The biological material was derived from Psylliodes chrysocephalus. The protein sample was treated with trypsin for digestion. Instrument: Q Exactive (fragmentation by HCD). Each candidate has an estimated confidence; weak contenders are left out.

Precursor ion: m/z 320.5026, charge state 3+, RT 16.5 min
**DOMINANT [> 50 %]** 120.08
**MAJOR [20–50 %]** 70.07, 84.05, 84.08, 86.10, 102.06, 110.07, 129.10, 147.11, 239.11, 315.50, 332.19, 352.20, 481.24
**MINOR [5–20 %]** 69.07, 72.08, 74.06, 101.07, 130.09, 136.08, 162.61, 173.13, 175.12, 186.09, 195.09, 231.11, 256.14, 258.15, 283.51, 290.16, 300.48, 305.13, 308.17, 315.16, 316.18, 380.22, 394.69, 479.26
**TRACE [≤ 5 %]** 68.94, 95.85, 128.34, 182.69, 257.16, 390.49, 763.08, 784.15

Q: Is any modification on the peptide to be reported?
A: No, none.

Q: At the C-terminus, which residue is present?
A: Residue: lysine (K).

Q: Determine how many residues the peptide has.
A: The peptide has 8 residues.

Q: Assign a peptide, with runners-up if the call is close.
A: HTIEFGQK (0.98)

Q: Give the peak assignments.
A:
147.11	y1
74.06	y1^2
332.19	y3
479.26	y4
239.11	b2
352.20	b3
481.24	b4
129.10	y1-H2O
130.09	y1-NH3
257.16	y2-H2O
258.15	y2-NH3
186.09	int. GQ
84.05	Imm-E-H2O
84.08	Imm-K-NH3
86.10	Imm-L/I
101.07	Imm-Q
102.06	Imm-E
110.07	Imm-H
120.08	Imm-F